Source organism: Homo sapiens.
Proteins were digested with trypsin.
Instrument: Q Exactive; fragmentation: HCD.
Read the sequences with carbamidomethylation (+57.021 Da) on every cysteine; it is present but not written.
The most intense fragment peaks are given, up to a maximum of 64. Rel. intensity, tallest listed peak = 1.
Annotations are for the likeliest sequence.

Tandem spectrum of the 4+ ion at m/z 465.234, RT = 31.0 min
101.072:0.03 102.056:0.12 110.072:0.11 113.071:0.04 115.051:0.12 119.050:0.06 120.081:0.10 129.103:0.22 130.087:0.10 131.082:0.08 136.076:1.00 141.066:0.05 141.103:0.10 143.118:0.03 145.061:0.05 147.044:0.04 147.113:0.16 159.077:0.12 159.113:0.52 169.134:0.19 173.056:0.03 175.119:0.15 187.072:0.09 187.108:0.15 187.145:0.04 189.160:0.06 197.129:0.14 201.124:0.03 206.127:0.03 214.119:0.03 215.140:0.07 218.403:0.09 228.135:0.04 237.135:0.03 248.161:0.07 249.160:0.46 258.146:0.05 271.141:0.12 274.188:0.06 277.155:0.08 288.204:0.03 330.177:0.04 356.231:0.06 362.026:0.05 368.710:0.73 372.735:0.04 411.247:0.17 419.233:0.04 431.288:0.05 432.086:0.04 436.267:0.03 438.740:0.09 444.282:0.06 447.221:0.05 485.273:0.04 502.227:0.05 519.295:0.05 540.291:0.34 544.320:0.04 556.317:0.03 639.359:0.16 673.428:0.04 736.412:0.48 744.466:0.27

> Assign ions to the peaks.
136.076 -> imm Y, 368.710 -> y6++, 736.412 -> y6, 249.160 -> a2, 540.291 -> y4, 169.134 -> int PV-CO, 411.247 -> y3, 639.359 -> y5, 175.119 -> y1, 197.129 -> int PV, 102.056 -> imm E, 159.077 -> int GT, 110.072 -> imm H, 187.072 -> int GE, 438.740 -> y8-H2O++, 277.155 -> b2, 131.082 -> int GT-CO, 274.188 -> y2, 356.231 -> int LK(+114.04), 145.061 -> int SG, 141.066 -> int GT-H2O, 519.295 -> b3, 502.227 -> b9-H2O++, 330.177 -> int K(+114.04)S, 419.233 -> y7++, 173.056 -> int GD, 206.127 -> y3++, 237.135 -> int HV

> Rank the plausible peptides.
YLK(+114.04)SGDGEGTPVEHVR - near certain, 99%

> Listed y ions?
y1, y2, y3, y4, y5, y6 and y7.

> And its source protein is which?
Cytoplasmic FMR1-interacting protein 1 (CYFIP1, Q7L576), residues 1225 to 1240.

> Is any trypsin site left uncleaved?
No missed cleavages.